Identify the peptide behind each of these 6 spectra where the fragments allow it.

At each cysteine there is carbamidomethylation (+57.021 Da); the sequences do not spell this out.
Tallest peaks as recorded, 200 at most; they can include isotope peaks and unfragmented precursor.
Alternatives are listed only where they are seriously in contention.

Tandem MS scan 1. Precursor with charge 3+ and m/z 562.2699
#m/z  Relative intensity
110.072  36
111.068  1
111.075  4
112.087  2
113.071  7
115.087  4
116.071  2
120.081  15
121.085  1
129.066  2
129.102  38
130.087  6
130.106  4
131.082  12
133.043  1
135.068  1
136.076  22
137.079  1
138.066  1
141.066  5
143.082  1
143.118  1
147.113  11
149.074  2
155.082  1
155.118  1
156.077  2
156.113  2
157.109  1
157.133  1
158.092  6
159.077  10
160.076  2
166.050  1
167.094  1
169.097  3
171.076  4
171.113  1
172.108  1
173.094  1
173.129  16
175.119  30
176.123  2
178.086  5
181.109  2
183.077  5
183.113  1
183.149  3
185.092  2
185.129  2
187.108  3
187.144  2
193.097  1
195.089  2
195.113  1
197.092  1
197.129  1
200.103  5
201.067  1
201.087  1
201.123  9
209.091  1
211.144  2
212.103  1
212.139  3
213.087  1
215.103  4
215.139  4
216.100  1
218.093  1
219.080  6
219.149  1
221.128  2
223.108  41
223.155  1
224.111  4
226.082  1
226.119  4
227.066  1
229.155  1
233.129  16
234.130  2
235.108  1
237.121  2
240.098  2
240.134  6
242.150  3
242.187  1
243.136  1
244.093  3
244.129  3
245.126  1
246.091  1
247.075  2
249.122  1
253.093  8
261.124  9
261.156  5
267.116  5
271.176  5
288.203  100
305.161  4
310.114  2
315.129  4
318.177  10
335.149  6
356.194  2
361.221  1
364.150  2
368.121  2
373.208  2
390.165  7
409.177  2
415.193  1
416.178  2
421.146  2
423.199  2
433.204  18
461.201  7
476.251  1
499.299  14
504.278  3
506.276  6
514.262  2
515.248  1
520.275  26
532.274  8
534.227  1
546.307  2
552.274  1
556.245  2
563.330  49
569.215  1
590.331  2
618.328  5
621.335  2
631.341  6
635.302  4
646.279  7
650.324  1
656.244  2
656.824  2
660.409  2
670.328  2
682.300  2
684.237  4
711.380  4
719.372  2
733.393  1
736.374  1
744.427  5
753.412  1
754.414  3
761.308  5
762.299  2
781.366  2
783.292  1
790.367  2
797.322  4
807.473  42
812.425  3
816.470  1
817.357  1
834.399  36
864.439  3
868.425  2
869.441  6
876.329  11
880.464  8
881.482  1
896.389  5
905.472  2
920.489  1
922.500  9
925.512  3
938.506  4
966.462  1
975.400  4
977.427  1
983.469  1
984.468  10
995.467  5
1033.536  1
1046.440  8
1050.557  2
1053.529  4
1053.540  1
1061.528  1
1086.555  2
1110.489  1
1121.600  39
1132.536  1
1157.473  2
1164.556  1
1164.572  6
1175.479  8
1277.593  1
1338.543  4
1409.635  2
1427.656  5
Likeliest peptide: GTVDMQDGHLVVN(deam)GNK (very high)
Modified residues: deamidation on N13; Measured neutral mass: 1683.788 Da
Ion assignments:
mz,ion
147.11,y1
261.16,y2
131.08,y2(2+)
318.18,y3
433.20,y4
532.27,y5
631.34,y6
744.43,y7
881.48,y8
938.51,y9
1053.53,y10
656.82,y12(2+)
1427.66,y13
159.08,b2
129.10,y1-H2O
130.09,y1-NH3
244.13,y2-NH3
415.19,y4-H2O
416.18,y4-NH3
515.25,y5-NH3
1164.57,y11-NH3
141.07,b2-H2O
240.13,b3-H2O
110.07,Imm-H
111.08,Imm-H 13C
130.11,y1-H2O 13C

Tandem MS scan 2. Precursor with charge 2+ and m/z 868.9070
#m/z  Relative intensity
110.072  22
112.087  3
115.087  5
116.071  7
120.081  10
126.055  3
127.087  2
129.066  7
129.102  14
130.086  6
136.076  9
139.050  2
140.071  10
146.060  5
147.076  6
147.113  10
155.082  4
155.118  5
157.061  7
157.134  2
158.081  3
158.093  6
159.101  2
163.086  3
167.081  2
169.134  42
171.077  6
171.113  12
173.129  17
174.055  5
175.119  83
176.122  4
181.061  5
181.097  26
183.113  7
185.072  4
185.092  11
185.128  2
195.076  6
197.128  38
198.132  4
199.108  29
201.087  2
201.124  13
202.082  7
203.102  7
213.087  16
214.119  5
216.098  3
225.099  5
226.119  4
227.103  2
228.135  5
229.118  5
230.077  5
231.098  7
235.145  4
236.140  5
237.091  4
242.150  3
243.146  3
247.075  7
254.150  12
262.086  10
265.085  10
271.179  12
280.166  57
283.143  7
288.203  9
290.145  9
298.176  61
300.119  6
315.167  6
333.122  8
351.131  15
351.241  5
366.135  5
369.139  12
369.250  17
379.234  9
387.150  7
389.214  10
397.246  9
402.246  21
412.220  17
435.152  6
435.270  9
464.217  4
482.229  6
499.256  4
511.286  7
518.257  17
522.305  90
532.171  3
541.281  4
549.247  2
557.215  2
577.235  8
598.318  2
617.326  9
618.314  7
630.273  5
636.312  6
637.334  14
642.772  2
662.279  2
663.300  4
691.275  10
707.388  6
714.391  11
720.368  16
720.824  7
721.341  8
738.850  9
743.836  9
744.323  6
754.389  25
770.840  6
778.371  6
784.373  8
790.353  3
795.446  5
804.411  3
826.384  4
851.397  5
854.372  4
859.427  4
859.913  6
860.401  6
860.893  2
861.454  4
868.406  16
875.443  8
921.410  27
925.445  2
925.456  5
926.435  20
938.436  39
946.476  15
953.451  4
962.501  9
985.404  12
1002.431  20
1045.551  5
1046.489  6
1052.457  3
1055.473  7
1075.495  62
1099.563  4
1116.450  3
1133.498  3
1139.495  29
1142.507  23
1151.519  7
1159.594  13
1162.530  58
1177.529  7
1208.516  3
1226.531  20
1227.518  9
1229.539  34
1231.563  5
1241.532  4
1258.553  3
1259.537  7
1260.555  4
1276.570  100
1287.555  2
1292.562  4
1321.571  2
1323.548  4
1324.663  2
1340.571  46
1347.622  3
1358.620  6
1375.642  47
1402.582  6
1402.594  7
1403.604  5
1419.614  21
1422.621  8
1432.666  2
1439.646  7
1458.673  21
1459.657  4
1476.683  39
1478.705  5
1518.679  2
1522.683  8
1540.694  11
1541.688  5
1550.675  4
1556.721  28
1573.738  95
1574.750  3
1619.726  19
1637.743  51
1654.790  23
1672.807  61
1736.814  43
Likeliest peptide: VPTVNSHW(diox)M(ox)DSFIR (high)
Modified residues: dioxidation on W8 and oxidation on M9; Measured neutral mass: 1735.799 Da
Ion assignments:
mz,ion
175.12,y1
288.20,y2
435.27,y3
522.31,y4
637.33,y5
784.37,y6
1002.43,y7
1139.50,y8
1226.53,y9
1340.57,y10
1439.65,y11
1540.69,y12
770.84,y12(2+)
1637.74,y13
197.13,b2
298.18,b3
397.25,b4
511.29,b5
598.32,b6
953.45,b8
158.09,y1-NH3
271.18,y2-NH3
720.37,y6-CH4SO
938.44,y7-CH4SO
985.40,y7-NH3
1075.50,y8-CH4SO
1162.53,y9-CH4SO
1208.52,y9-H2O
1276.57,y10-CH4SO
1323.55,y10-NH3
662.28,y10-NH3(2+)
1375.64,y11-CH4SO
1422.62,y11-NH3
1476.68,y12-CH4SO
1522.68,y12-H2O
738.85,y12-CH4SO(2+)
1573.74,y13-CH4SO
1619.73,y13-H2O
280.17,b3-H2O
379.23,b4-H2O
1151.52,b10-CH4SO
642.77,b11-H2O(2+)
169.13,a2
369.25,a4
925.46,a8
859.91,p-H2O(2+)
860.40,p-NH3(2+)
1736.81,p
315.17,internal TVN
412.22,internal PTVN
499.26,internal PTVNS
557.22,internal NSHW(diox)
636.31,internal PTVNSH
110.07,Imm-H
112.09,Imm-R-NH3
120.08,Imm-F
176.12,y1 13C
198.13,b2 13C
1541.69,y12 13C
1574.75,y13-CH4SO 13C

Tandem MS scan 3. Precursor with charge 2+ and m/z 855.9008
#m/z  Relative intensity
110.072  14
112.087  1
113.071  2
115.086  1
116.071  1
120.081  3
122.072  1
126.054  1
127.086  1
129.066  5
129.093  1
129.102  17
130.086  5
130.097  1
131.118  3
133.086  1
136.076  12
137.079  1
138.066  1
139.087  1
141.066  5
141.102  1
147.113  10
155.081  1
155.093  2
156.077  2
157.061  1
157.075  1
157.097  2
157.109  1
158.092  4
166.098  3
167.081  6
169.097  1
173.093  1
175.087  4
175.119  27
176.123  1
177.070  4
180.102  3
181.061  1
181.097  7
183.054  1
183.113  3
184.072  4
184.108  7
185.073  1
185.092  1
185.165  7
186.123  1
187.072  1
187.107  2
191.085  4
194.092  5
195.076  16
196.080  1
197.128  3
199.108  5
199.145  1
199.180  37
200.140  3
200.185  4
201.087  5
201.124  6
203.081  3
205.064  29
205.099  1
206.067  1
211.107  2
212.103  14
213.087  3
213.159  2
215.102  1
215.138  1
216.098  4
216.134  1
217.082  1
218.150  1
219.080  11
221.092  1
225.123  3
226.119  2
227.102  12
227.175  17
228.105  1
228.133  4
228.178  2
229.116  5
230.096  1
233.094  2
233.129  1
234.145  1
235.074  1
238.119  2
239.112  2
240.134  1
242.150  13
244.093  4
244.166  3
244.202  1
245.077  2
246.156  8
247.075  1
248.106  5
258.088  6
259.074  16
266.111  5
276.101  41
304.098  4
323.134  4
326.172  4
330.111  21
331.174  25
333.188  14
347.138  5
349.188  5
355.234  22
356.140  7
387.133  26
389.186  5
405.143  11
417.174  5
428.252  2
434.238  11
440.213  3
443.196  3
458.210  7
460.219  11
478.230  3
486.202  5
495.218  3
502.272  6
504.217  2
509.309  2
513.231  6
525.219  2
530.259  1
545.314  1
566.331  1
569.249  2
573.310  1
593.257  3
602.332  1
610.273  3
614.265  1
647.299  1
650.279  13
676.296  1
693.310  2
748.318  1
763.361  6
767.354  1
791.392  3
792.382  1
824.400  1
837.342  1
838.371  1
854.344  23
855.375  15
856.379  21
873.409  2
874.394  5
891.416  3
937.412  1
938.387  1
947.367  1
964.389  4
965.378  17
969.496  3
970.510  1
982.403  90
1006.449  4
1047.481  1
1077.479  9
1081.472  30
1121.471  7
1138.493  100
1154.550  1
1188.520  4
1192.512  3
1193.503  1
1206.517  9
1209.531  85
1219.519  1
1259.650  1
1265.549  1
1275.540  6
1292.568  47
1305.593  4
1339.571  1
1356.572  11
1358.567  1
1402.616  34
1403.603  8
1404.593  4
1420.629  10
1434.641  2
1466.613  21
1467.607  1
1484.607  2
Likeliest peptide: LLQM(ox)AGVQD(-h2o)CYTSAR (high)
Modified residues: oxidation on M4 and dehydration on D9; Measured neutral mass: 1709.787 Da
Ion assignments:
mz,ion
175.12,y1
246.16,y2
333.19,y3
434.24,y4
982.40,y8
1081.47,y9
1138.49,y10
1209.53,y11
1356.57,y12
227.18,b2
355.23,b3
502.27,b4
573.31,b5
157.11,y1-H2O
158.09,y1-NH3
964.39,y8-H2O
965.38,y8-NH3
1121.47,y10-NH3
1192.51,y11-NH3
1292.57,y12-CH4SO
1420.63,y13-CH4SO
1466.61,y13-H2O
509.31,b5-CH4SO
566.33,b6-CH4SO
199.18,a2
545.31,a5
129.07,internal AG
129.10,internal GV-CO
157.10,internal GV
191.09,internal M(ox)A-CO
200.14,internal VQ-CO
219.08,internal M(ox)A
228.13,internal VQ
242.15,internal LQ
248.11,internal QM(ox)-CO
276.10,internal QM(ox)
347.14,internal QM(ox)A
389.19,internal LQM(ox)
460.22,internal LQM(ox)A
112.09,Imm-R-NH3
136.08,Imm-Y
137.08,Imm-Y 13C
176.12,y1 13C
200.19,a2 13C
228.18,b2 13C
1467.61,y13-H2O 13C

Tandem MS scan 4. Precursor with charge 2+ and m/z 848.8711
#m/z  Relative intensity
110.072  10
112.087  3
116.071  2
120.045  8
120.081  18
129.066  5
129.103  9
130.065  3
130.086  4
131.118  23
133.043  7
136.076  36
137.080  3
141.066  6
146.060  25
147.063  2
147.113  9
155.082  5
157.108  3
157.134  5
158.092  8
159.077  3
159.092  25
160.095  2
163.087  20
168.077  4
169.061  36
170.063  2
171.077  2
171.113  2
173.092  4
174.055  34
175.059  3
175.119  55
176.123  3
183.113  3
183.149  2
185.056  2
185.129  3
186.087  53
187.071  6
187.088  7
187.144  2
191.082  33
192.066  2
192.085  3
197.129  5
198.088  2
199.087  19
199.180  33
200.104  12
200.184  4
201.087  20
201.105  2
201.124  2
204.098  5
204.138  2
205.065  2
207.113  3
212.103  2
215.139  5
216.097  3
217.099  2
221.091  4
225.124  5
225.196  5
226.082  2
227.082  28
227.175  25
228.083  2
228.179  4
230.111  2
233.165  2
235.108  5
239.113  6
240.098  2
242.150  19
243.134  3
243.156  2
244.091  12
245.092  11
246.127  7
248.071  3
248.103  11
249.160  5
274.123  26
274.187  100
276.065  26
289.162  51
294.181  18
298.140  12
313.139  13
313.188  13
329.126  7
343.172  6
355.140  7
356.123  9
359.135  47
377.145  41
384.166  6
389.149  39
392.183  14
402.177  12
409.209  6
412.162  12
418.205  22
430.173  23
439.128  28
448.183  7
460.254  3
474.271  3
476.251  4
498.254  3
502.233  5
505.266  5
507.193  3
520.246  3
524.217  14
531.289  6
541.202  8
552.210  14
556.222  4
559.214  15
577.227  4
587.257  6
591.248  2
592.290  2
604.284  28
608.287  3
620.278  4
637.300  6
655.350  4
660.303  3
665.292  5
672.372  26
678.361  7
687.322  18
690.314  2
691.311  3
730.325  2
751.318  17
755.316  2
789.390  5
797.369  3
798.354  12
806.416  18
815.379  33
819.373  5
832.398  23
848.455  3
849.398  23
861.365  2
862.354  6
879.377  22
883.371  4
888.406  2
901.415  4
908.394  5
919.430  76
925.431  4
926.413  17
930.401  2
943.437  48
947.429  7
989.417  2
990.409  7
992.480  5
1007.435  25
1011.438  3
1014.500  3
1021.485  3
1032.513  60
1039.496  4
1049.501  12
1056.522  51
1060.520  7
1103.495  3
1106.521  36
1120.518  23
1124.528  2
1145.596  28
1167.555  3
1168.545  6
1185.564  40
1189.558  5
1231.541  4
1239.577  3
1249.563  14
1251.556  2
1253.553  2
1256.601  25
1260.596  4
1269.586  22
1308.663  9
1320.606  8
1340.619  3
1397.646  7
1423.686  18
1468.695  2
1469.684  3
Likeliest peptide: EGW(kyn)AELQQM(ox)WENR (high)
Modified residues: oxidation to kynurenine on W3 and oxidation on M9; Measured neutral mass: 1695.728 Da
Ion assignments:
mz,ion
175.12,y1
289.16,y2
418.21,y3
604.28,y4
751.32,y5
879.38,y6
1007.44,y7
1120.52,y8
1249.56,y9
1320.61,y10
187.07,b2
377.15,b3
448.18,b4
577.23,b5
690.31,b6
157.11,y1-H2O
158.09,y1-NH3
587.26,y4-NH3
687.32,y5-CH4SO
815.38,y6-CH4SO
861.37,y6-H2O
862.35,y6-NH3
943.44,y7-CH4SO
989.42,y7-H2O
990.41,y7-NH3
1056.52,y8-CH4SO
1103.50,y8-NH3
1185.56,y9-CH4SO
1231.54,y9-H2O
1256.60,y10-CH4SO
169.06,b2-H2O
359.14,b3-H2O
430.17,b4-H2O
559.21,b5-H2O
159.08,a2
112.09,Imm-R-NH3
159.09,Imm-W
160.10,Imm-W 13C
170.06,b2-H2O 13C
176.12,y1 13C

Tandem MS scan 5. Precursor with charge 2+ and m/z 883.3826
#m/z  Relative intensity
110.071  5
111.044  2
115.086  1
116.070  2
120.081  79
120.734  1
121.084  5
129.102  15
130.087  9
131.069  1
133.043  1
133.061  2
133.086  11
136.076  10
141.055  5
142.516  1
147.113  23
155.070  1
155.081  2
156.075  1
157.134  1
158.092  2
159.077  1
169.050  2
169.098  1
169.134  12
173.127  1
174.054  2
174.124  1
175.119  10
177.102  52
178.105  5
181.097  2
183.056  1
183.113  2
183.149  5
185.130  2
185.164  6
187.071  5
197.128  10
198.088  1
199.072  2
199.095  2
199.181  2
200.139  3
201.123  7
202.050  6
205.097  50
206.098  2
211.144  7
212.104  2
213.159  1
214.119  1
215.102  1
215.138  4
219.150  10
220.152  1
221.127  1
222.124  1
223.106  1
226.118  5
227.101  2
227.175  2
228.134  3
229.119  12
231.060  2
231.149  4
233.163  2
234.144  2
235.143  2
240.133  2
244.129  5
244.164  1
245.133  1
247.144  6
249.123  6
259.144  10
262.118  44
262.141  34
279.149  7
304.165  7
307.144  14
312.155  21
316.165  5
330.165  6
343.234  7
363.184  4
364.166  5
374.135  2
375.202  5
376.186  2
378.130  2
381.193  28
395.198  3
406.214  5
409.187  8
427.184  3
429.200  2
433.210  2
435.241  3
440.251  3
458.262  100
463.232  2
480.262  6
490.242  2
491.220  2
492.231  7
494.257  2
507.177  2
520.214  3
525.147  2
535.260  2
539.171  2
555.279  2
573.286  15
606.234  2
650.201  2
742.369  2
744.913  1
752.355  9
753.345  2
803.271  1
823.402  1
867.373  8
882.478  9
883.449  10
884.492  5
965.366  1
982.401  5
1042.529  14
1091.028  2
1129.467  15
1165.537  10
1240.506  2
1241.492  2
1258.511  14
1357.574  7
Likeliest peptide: no confident match
Measured neutral mass: 1764.751 Da

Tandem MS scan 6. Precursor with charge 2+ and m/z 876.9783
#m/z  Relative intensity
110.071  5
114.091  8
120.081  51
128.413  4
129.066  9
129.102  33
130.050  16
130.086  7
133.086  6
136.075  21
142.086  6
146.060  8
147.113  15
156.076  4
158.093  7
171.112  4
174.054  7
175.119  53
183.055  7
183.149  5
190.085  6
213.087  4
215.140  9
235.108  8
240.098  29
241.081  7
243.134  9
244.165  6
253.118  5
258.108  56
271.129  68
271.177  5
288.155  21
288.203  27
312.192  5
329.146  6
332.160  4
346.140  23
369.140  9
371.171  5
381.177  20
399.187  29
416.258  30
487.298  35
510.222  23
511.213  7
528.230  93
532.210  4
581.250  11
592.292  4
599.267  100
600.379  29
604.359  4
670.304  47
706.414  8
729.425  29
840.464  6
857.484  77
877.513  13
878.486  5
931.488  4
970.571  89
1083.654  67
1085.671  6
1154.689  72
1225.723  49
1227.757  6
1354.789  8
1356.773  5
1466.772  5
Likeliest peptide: (fo)-IEQEAALLQELAQLR (moderate)
Measured neutral mass: 1751.942 Da
Ion assignments:
mz,ion
175.12,y1
288.20,y2
416.26,y3
487.30,y4
600.38,y5
729.43,y6
857.48,y7
970.57,y8
1083.65,y9
1154.69,y10
1225.72,y11
142.09,b1
271.13,b2
399.19,b3
528.23,b4
599.27,b5
670.30,b6
158.09,y1-NH3
271.18,y2-NH3
840.46,y7-NH3
604.36,y11-H2O(2+)
253.12,b2-H2O
381.18,b3-H2O
510.22,b4-H2O
114.09,a1
243.13,a2
240.10,internal EQ-H2O
258.11,internal EQ
329.15,internal QEA

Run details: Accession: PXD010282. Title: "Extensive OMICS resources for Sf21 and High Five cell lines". Species in the dataset: Spodoptera frugiperda and Trichoplusia ni. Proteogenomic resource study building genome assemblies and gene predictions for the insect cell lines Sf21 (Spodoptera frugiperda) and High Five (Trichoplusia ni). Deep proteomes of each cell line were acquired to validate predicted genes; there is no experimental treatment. The proteins were cleaved with trypsin. These are deconvoluted peaks, so an ion of higher charge, the precursor included, can appear at its 1+ m/z.